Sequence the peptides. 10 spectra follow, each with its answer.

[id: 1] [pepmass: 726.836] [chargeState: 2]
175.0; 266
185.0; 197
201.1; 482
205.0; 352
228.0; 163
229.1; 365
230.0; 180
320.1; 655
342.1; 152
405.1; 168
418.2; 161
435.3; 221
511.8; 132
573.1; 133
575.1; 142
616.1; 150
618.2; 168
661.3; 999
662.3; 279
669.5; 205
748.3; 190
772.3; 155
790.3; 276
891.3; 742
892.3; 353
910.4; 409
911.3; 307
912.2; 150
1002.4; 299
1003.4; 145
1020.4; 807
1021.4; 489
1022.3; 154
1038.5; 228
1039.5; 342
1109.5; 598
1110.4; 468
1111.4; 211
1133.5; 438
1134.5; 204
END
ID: M[Oxidation]GDIETEPEFLR
Reliability: 0.99
Competing matches: none close
Fragment matches:
* 175.0 = y1
* 205.0 = b2
* 320.1 = b3
* 405.1 = a4
* 418.2 = y3-17
* 435.3 = y3
* 661.3 = y5
* 662.3 = y5+i
* 772.3 = y6-18
* 790.3 = y6
* 891.3 = y7
* 892.3 = y7+i
* 1002.4 = y8-18
* 1020.4 = y8
* 1021.4 = y8+i
* 1133.5 = y9
* 1134.5 = y9+i

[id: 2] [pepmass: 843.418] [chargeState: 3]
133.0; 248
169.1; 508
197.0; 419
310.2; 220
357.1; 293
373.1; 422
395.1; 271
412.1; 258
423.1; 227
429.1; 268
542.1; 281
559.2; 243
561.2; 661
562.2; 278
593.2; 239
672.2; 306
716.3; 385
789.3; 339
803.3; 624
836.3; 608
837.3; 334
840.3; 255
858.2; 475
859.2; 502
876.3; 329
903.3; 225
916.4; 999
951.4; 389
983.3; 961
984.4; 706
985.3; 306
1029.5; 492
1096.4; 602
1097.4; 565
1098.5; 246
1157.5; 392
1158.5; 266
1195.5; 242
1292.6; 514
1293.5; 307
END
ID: SPINFTESLSC[Carbamidomethyl]PVIFFQGLEDK
Reliability: 0.90
Competing matches: none close
Fragment matches:
* 373.1 = y3-18
* 395.1 = b4-17 or b7(2+)
* 412.1 = b4
* 542.1 = b5-17
* 559.2 = b5
* 561.2 = y5
* 562.2 = y5+i
* 672.2 = y6-17
* 789.3 = b7
* 836.3 = y7
* 837.3 = y7+i
* 876.3 = b8
* 983.3 = y8
* 1096.4 = y9
* 1195.5 = y10
* 1292.6 = y11
* 1293.5 = y11+i

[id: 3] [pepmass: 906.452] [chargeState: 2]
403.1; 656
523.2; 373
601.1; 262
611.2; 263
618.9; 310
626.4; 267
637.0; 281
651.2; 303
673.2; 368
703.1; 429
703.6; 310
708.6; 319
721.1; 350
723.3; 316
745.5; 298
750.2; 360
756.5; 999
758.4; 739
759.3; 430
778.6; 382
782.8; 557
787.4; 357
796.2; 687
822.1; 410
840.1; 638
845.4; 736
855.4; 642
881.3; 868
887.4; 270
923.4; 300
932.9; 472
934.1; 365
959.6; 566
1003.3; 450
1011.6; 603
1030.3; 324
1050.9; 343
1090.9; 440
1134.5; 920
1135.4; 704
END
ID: C[Carbamidomethyl]LEFKPDYVVGIESR
Reliability: 0.90
Competing matches: none close
Fragment matches:
* 403.1 = b3
* 626.4 = b10(2+)
* 1134.5 = y10
* 1135.4 = y10+i

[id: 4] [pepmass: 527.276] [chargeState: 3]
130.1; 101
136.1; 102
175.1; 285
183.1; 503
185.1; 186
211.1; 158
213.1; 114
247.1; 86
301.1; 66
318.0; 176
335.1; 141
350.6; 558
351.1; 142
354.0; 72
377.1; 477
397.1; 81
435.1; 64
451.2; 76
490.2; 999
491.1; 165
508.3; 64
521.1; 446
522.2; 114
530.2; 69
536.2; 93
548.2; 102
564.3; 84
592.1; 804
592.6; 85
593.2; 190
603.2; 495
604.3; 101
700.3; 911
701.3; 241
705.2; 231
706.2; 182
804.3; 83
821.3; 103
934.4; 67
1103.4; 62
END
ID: IVYTAVEVLAGEC[Carbamidomethyl]R
Reliability: 0.99
Competing matches: none close
Fragment matches:
* 136.1 = imm. Y
* 175.1 = y1
* 185.1 = a2
* 213.1 = b2
* 318.0 = y2-17
* 335.1 = y2
* 521.1 = y4
* 522.2 = y4+i
* 548.2 = b5
* 592.1 = y5
* 603.2 = y11(2+)
* 705.2 = y6
* 804.3 = y7
* 1103.4 = y10

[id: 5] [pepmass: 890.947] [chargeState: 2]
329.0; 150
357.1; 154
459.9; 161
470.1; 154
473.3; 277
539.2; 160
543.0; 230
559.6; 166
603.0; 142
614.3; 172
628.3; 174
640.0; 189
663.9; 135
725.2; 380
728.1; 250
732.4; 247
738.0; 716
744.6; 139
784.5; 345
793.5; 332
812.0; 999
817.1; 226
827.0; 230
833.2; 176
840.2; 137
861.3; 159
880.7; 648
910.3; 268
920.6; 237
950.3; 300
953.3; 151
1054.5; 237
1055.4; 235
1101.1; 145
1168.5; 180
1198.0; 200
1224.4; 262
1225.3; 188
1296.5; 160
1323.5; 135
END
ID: EGGLEQITLDHEVGQR
Reliability: 0.90
Competing matches: none close
Fragment matches:
* 329.0 = a4
* 357.1 = b4
* 614.3 = b6
* 725.2 = y6
* 840.2 = y7
* 953.3 = y8
* 1054.5 = y9

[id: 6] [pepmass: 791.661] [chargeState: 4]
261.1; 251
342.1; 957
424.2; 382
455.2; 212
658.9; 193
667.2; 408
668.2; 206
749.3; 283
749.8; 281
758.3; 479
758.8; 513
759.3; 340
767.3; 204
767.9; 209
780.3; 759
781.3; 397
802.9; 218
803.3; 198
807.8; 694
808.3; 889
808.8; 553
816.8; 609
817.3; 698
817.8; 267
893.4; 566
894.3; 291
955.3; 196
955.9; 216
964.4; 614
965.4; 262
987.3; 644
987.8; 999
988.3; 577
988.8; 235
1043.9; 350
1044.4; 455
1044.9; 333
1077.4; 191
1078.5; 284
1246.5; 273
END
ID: RLPNTHLVM[Oxidation]HGSSSVPEDLLAIINEYGGK
Reliability: 0.90
Competing matches: none close
Fragment matches:
* 261.1 = y3
* 424.2 = y4
* 658.9 = b18(3+)
* 667.2 = y6
* 668.2 = y6+i
* 767.9 = b14(2+)
* 780.3 = y7
* 781.3 = y7+i
* 817.3 = b15(2+)
* 893.4 = y8
* 894.3 = y8+i
* 964.4 = y9
* 965.4 = y9+i
* 987.3 = b18(2+)
* 1044.4 = b19(2+)
* 1077.4 = y10
* 1078.5 = b9

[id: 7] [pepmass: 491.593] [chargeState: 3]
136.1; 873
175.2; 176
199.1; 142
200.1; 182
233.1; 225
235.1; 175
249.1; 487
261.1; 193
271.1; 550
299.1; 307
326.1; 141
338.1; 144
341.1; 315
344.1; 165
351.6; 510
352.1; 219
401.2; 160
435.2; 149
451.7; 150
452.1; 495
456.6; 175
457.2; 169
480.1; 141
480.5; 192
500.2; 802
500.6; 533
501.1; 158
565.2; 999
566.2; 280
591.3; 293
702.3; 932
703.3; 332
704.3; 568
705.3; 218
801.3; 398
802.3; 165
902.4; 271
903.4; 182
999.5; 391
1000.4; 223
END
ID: NPYVPTVHLNYR
Reliability: 0.99
Competing matches: none close
Fragment matches:
* 136.1 = imm. Y
* 175.2 = y1
* 338.1 = y2
* 351.6 = y5(2+)
* 401.2 = y6(2+)
* 435.2 = y3-17
* 451.7 = y7(2+)
* 452.1 = y3
* 457.2 = b4-17
* 500.2 = y8(2+)
* 565.2 = y4
* 566.2 = y4+i
* 702.3 = y5
* 703.3 = y5+i
* 801.3 = y6
* 802.3 = y6+i
* 902.4 = y7
* 903.4 = y7+i
* 999.5 = y8
* 1000.4 = y8+i

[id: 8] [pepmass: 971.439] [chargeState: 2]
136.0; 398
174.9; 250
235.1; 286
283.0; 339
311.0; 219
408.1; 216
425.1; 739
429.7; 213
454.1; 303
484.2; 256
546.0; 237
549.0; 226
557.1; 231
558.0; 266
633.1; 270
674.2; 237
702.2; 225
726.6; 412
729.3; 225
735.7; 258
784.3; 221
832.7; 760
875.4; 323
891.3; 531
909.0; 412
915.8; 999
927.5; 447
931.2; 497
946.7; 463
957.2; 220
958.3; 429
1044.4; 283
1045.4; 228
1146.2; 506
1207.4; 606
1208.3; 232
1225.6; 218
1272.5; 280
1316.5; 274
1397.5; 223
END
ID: NFYFVYSAM[Oxidation]EEEIQR
Reliability: 0.90
Competing matches: none close
Fragment matches:
* 136.0 = imm. Y
* 174.9 = y1
* 408.1 = b3-17
* 425.1 = b3
* 546.0 = y9-18(2+)
* 674.2 = y5
* 1397.5 = b11

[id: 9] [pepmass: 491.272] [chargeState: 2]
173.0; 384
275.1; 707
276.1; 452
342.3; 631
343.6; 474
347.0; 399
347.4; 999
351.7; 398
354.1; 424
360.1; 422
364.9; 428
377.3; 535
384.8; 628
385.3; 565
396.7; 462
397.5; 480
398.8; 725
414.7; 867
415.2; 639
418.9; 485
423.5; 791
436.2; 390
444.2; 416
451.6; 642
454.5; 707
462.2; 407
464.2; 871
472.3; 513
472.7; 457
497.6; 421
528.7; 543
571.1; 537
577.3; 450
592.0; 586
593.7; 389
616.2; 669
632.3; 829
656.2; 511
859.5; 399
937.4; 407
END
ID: HLNVIEEK
Reliability: 0.90
Competing matches: none close
Fragment matches:
* 464.2 = b4
* 577.3 = b5

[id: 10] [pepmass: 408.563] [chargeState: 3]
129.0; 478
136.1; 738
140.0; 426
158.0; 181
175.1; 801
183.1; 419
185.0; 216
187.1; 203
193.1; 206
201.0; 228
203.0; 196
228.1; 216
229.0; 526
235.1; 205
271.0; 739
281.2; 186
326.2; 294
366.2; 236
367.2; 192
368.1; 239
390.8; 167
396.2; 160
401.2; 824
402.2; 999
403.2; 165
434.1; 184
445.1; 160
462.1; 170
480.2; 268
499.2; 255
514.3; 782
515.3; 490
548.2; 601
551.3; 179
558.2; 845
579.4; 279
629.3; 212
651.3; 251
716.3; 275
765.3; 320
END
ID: ETEVNHIIIR
Reliability: 0.99
Competing matches: none close
Fragment matches:
* 158.0 = y1-17
* 175.1 = y1
* 201.0 = y3(2+)
* 203.0 = a2
* 326.2 = y5(2+)
* 401.2 = y3
* 514.3 = y4
* 548.2 = y9(2+)
* 651.3 = y5
* 765.3 = y6

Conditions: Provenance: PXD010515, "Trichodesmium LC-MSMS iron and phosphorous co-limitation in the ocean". This one is from Trichodesmium erythraeum IMS101. The sample: strain: IMS101. Protein cleavage by trypsin. The experiment used Orbitrap Fusion as its mass spectrometer. Fragments were measured at unit resolution, so match them within 0.5 m/z.